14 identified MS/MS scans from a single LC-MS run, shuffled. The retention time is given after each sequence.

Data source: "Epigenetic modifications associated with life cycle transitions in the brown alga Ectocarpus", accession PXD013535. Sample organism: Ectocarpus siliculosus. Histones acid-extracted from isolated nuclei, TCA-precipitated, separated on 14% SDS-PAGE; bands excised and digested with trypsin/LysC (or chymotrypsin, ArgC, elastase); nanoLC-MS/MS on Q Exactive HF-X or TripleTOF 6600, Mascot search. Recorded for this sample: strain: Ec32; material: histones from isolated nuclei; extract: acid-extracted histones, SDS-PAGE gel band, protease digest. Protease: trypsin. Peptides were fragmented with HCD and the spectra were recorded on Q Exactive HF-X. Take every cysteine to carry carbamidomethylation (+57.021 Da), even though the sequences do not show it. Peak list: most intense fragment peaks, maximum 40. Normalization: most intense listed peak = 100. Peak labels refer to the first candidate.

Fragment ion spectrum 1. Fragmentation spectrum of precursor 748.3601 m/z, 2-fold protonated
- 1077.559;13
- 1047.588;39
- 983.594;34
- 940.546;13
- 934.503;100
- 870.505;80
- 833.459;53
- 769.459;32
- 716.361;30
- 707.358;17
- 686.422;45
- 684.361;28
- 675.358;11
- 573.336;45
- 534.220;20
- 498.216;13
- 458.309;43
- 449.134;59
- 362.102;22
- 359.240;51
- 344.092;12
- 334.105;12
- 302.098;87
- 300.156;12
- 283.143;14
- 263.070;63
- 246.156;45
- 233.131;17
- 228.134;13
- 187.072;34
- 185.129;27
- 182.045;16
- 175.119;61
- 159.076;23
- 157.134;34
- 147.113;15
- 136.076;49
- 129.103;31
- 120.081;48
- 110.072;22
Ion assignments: {"y1 +R": 175.12, "y2 +A": 246.16, "y3 +L": 359.24, "y4 +V": 458.31, "y5 +D": 573.34, "y6 +L": 686.42, "y7 +M[+15.9949]": 833.46, "y8 +T": 934.50, "y9 +L": 1047.59, "b2 +DA": 187.07, "b3 +D": 302.10, "b4 +M[+15.9949]": 449.13, "y7-64": 769.46, "y8-64": 870.51, "y9-64": 983.59, "a2": 159.08, "p-64^2+": 716.36, "int LA-28": 157.13, "int LA": 185.13, "int DM[+15.9949]": 263.07, "int ADM[+15.9949]": 334.11}
Call: DADM[+15.9949]LTM[+15.9949]LDVLAR - 0.99
RT: 75.8 min

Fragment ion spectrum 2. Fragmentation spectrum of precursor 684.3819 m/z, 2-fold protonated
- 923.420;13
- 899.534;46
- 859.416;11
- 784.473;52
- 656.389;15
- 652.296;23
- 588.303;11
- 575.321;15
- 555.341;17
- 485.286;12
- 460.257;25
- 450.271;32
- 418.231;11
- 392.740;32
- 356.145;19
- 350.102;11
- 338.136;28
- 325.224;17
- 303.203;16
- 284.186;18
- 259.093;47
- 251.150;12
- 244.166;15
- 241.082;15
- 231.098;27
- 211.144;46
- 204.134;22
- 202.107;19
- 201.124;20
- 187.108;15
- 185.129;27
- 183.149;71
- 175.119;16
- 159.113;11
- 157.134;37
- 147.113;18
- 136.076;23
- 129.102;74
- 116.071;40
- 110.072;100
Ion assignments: {"y1 +P": 116.07, "y2 +K": 244.17, "y5 +PSF": 575.32, "y8 +PVK": 899.53, "y8^2+": 450.27, "y10^2+ +PL": 555.34, "b2 +EE": 259.09, "b3 +P": 356.15, "y4-18": 460.26, "y7-18": 784.47, "y7-18^2+": 392.74, "b2-18": 241.08, "b3-18": 338.14, "a2": 231.10, "int PVK": 325.22}
Call: EEPLPVKPSFKP - 0.99
RT: 49.5 min

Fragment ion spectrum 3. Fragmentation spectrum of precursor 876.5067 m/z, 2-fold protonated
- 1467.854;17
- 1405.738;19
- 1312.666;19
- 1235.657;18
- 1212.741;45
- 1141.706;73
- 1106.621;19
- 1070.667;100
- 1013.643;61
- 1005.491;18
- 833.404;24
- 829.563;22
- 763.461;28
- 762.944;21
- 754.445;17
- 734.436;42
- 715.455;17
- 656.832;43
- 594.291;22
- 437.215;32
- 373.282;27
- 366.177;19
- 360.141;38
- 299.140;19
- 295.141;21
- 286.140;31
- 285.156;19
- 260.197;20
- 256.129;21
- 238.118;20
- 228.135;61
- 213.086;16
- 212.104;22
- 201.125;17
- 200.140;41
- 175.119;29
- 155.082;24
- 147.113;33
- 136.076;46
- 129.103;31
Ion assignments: {"y1 +K": 147.11, "y2 +L": 260.20, "y3 +L": 373.28, "y7": 829.56, "y9 +PS": 1013.64, "y10 +G": 1070.67, "y11 +A": 1141.71, "y12 +A": 1212.74, "y15 +PGT": 1467.85, "y15^2+": 734.44, "y16^2+ +G": 762.94, "b2 +NL": 228.14, "b3 +G": 285.16, "y1-18": 129.10, "b7-17": 594.29, "a2": 200.14, "int GP": 155.08, "int GPG": 212.10, "int PGT-18": 238.12, "int PGT": 256.13}
Call: NLGPGTAAGPSPLFVLLK - 0.99
RT: 89.7 min

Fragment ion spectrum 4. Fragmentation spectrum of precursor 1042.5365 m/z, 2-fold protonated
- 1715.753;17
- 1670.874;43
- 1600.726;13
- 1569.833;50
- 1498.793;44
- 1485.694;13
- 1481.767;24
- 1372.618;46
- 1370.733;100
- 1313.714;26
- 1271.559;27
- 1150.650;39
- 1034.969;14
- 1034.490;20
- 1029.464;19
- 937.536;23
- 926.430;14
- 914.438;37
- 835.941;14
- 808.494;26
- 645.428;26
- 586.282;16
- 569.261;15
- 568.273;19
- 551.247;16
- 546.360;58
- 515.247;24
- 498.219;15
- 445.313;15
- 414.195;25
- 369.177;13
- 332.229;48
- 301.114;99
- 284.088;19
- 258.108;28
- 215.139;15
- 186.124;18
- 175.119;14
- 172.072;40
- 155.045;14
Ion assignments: {"y3 +GKK": 332.23, "y4 +I": 445.31, "y5 +T": 546.36, "y6 +V": 645.43, "y7 +Y": 808.49, "y8 +E": 937.54, "y10 +NV": 1150.65, "y11 +Y": 1313.71, "y12 +G": 1370.73, "y13 +Q": 1498.79, "y14 +A": 1569.83, "y15 +T": 1670.87, "y15^2+": 835.94, "b2 +GN": 172.07, "b3 +E": 301.11, "b4 +L": 414.20, "b5 +T": 515.25, "b6 +A": 586.28, "y13-17": 1481.77, "b2-17": 155.05, "b3-17": 284.09, "b5-17": 498.22, "b6-18": 568.27, "b6-17": 569.26, "int GK": 186.12, "int LT": 215.14}
Call: GNELTAQGYNVEYVTIGKK - 0.99
Likely co-fragmented peptide: AGEIDDLTNQDGYFEKDR/2 at m/z 1043.47, with y1 175.12, b3 258.11, y7 914.44, y8 1029.46, y10 1271.56, y11 1372.62, y12 1485.69, y13 1600.73, y14 1715.75
RT: 56.1 min

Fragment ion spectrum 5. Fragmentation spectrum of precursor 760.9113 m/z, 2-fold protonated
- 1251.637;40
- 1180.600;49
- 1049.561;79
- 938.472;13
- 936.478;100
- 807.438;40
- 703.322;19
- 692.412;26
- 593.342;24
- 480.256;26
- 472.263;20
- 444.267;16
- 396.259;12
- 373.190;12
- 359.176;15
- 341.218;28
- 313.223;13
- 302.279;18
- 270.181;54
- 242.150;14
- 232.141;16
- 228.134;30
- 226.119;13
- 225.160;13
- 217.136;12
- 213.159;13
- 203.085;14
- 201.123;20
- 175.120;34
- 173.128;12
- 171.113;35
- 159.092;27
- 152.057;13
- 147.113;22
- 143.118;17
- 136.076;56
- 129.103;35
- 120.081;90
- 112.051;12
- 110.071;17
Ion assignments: {"y1 +R": 175.12, "y2 +G": 232.14, "y4 +TF": 480.26, "y5 +I": 593.34, "y6 +V": 692.41, "y7 +D": 807.44, "y8 +E": 936.48, "y9 +I": 1049.56, "y10 +M": 1180.60, "y11 +A": 1251.64, "b2 +LG": 171.11, "b3 +V": 270.18, "b4 +A": 341.22, "b5 +M": 472.26, "a2": 143.12, "a4": 313.22, "a5": 444.27, "int AM": 203.09, "int VI": 213.16, "int GVA": 228.13, "int GVAM": 359.18, "F immonium": 120.08}
Call: LGVAMIEDVITFGR - 0.99
RT: 94.2 min

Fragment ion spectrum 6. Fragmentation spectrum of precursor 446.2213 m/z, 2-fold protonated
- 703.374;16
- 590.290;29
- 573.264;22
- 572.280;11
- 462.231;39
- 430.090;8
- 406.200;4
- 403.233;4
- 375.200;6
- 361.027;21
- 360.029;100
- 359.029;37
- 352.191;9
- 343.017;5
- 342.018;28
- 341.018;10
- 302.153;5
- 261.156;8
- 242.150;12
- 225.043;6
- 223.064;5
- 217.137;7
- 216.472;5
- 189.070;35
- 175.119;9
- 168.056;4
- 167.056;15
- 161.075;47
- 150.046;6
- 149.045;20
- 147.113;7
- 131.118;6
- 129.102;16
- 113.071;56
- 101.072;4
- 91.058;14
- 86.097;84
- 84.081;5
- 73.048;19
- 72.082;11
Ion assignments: {"y1 +K": 147.11, "y2 +N": 261.16, "y3 +N": 375.20, "y4 +S": 462.23, "y5 +Q": 590.29, "y6 +I": 703.37, "y6^2+": 352.19, "b2 +GM": 189.07, "b3 +I": 302.15, "y1-18": 129.10, "y5-18": 572.28, "y5-17": 573.26, "a2": 161.08, "int IQ": 242.15, "K-17 immonium": 84.08, "L/I immonium": 86.10, "Q immonium": 101.07}
Call: GMIQSNNK - 0.99
RT: 19.9 min

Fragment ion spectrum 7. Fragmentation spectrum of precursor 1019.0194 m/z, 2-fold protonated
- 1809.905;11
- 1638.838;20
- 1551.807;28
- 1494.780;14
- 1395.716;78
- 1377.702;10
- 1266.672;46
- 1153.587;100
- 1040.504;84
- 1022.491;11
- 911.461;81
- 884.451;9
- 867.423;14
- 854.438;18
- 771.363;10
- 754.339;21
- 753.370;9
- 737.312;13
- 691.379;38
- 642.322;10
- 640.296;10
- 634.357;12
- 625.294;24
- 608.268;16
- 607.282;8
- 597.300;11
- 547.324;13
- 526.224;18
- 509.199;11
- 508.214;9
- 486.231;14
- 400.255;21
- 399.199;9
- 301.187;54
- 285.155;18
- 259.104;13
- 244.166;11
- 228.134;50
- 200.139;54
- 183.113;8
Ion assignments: {"y2 +PK": 244.17, "y3 +G": 301.19, "y4 +V": 400.26, "y5 +F": 547.32, "y6 +S": 634.36, "y7 +G": 691.38, "y8 +Y": 854.44, "y9 +G": 911.46, "y10 +E": 1040.50, "y11 +I": 1153.59, "y12 +I": 1266.67, "y13 +E": 1395.72, "y14 +V": 1494.78, "y15 +G": 1551.81, "y16 +S": 1638.84, "y18 +GN": 1809.91, "b2 +NL": 228.13, "b3 +G": 285.16, "b4 +N": 399.20, "b5 +S": 486.23, "b7 +GV": 642.32, "b8 +E": 771.36, "b9 +I": 884.45, "y10-18": 1022.49, "y13-18": 1377.70, "b6-17": 526.22, "b7-17": 625.29, "b8-17": 754.34, "b9-17": 867.42, "a2": 200.14, "int GNS": 259.10}
Call: NLGNSGVEIIEGYGSFVGPK - 0.99
RT: 80.0 min

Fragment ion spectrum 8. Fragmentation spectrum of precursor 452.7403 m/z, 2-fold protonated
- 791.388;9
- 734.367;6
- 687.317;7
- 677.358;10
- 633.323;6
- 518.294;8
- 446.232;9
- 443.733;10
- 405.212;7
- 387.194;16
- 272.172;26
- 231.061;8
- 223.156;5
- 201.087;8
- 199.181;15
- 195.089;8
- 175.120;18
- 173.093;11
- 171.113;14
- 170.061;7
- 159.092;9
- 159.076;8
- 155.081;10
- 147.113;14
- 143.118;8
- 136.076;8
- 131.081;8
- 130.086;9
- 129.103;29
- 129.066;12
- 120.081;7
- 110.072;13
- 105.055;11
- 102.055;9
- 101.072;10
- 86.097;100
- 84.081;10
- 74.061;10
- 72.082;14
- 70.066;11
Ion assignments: {"y1 +K": 147.11, "y4 +NGS": 405.21, "y5 +I": 518.29, "y6 +D": 633.32, "y7 +T": 734.37, "y8 +G": 791.39, "b2 +LG": 171.11, "b4 +TD": 387.19, "y1-18": 129.10, "y1-17": 130.09, "a2": 143.12, "p-18^2+": 443.73, "T immonium": 74.06, "K-17 immonium": 84.08, "L/I immonium": 86.10}
Call: LGTDINGSK - 0.99
RT: 25.6 min

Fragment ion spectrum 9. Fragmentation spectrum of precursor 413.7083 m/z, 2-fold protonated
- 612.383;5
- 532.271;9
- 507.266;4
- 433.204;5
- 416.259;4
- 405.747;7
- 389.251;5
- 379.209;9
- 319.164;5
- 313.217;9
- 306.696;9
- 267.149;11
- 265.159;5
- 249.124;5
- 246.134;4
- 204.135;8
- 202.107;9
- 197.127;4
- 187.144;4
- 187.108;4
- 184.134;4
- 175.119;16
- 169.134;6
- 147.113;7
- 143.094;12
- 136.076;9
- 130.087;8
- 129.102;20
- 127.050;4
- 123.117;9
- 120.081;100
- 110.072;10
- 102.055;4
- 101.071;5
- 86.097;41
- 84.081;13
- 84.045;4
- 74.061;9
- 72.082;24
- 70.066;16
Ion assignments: {"y1 +K": 147.11, "y2 +G": 204.14, "y3 +D": 319.16, "y4 +N": 433.20, "y5 +V": 532.27, "y1-18": 129.10, "y1-17": 130.09, "y2-17": 187.11, "a2": 267.15, "V immonium": 72.08, "K-17 immonium": 84.08, "F immonium": 120.08}
Call: FFVNDGK - 0.99
RT: 37.4 min

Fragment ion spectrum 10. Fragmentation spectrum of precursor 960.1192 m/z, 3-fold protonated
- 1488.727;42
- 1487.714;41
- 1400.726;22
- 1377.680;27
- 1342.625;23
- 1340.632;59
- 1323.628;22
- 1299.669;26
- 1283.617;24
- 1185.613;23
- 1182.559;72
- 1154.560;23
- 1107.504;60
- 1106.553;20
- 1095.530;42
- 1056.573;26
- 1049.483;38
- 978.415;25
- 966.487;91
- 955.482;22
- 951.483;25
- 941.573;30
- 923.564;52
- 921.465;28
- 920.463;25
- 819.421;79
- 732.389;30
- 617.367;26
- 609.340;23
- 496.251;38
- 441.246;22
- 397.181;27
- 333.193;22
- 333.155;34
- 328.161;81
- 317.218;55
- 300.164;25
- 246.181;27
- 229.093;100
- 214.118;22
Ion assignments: {"y2 +VK": 246.18, "y3 +A": 317.22, "y6 +NSV": 617.37, "y7 +D": 732.39, "y8 +S": 819.42, "y9 +F": 966.49, "y10 +E": 1095.53, "y11 +S": 1182.56, "y12 +T": 1283.62, "y13 +G": 1340.63, "b3 +NGG": 229.09, "b4 +V": 328.16, "b5 +L": 441.25, "b11": 955.48, "b7-18": 609.34, "a4": 300.16, "int GGV": 214.12}
Call: NGGVLSVAEGATSTFM[+15.9949]GTSEFSDNSVAVK - 0.99
RT: 80.0 min

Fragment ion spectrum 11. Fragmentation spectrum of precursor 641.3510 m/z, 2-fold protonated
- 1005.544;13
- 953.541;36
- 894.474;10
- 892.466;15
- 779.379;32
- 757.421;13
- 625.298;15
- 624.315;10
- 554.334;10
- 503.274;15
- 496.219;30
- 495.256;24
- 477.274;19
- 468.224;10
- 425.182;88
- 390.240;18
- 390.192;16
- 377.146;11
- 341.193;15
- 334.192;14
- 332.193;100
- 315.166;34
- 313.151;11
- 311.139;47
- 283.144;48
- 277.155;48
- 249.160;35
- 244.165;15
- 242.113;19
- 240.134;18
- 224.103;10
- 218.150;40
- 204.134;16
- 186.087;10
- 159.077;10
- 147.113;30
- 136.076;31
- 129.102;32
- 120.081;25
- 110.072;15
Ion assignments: {"y1 +K": 147.11, "y2 +G": 204.13, "y3 +H": 341.19, "y7": 779.38, "y7^2+": 390.19, "y8 +I": 892.47, "y9 +L": 1005.54, "y9^2+": 503.27, "b2 +YL": 277.16, "b3 +L": 390.24, "y1-18": 129.10, "y6-18": 624.32, "y6-17": 625.30, "y6-17^2+": 313.15, "a2": 249.16, "H immonium": 110.07, "Y immonium": 136.08}
Call: YLLIHDSVHGK - 0.99
RT: 31.6 min

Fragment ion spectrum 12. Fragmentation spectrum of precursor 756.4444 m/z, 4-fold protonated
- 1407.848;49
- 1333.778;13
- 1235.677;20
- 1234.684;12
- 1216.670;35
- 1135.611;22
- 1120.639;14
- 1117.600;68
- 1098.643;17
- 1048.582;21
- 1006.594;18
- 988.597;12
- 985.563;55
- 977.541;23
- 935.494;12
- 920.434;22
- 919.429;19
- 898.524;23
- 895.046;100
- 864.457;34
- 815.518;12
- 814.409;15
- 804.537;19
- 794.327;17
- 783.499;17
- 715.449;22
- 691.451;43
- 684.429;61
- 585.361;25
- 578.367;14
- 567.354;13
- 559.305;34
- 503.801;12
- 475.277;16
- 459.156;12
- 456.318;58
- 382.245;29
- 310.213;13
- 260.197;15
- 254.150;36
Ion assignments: {"y2 +LK": 260.20, "y4 +PV": 456.32, "y5 +E": 585.36, "y6 +V": 684.43, "y7 +V": 783.50, "y8 +D": 898.52, "y9 +S": 985.56, "y10 +I": 1098.64, "y13 +PVI": 1407.85, "y17^2+": 895.05, "b8": 864.46, "b9 +L": 977.54, "b10 +A": 1048.58, "b11 +S": 1135.61, "b12 +V": 1234.68, "b22^2+": 1120.64, "y5-18": 567.35, "b11-18": 1117.60, "b11-18^2+": 559.31, "b12-18": 1216.67, "int VPG": 254.15, "int PVI": 310.21, "int PGVK": 382.25, "int PGVKPV": 578.37}
Call: IGQVHLDTLASVPGVKPVIISDVVEPVLK - 0.99
RT: 85.3 min

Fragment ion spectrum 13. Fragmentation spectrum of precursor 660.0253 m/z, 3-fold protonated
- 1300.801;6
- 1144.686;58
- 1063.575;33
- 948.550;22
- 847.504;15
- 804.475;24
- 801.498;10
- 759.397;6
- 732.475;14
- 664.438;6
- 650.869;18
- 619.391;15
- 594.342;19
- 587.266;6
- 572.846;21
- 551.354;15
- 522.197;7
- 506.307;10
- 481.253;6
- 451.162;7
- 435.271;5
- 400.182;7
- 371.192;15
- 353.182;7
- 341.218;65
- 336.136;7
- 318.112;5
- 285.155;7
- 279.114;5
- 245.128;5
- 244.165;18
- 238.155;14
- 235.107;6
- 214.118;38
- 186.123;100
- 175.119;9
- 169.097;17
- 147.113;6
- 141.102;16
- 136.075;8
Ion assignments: {"y1 +K": 147.11, "y2 +P": 244.17, "y3 +P": 341.22, "y5 +PI": 551.35, "y6 +L": 664.44, "y7 +H": 801.50, "y10 +PFV": 1144.69, "y10^2+": 572.85, "b2 +NV": 214.12, "b3 +A": 285.16, "b4 +D": 400.18, "a2": 186.12, "int PF": 245.13, "int MF": 279.11, "int ADM": 318.11, "int MFG": 336.14, "int DMFG": 451.16, "int PFVH": 481.25, "int PFVHL": 594.34}
Call: NVADMFGVPFVHLPIPPK - 0.99
RT: 91.8 min

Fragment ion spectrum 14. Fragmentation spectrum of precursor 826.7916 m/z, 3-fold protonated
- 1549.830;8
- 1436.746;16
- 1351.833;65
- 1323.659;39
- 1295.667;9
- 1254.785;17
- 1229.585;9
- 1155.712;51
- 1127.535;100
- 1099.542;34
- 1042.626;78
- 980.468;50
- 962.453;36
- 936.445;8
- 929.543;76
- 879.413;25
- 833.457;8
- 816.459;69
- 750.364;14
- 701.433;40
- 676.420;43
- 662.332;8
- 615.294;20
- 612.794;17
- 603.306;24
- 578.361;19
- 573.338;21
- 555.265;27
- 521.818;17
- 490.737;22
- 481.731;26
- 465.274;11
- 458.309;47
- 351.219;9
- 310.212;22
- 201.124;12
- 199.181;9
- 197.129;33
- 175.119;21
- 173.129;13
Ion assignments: {"y1 +R": 175.12, "y4 +GII": 458.31, "y5 +D": 573.34, "y6 +K": 701.43, "y6^2+": 351.22, "y7 +D": 816.46, "y8 +I": 929.54, "y8^2+": 465.27, "y9 +L": 1042.63, "y9^2+": 521.82, "y10 +I": 1155.71, "y10^2+": 578.36, "y11 +V": 1254.79, "y12 +P": 1351.83, "y12^2+": 676.42, "b5": 603.31, "b7 +FE": 879.41, "b8 +T": 980.47, "b8^2+": 490.74, "b9 +F": 1127.54, "b10^2+ +P": 612.79, "b11 +V": 1323.66, "b11^2+": 662.33, "b12 +I": 1436.75, "b13 +L": 1549.83, "b8-18": 962.45, "b8-18^2+": 481.73, "b9-18^2+": 555.27, "a9": 1099.54, "a11": 1295.67, "int PV": 197.13, "int PVI": 310.21}
Call: RMPAFFETFPVILIDKDGIIR - 0.99
RT: 92.7 min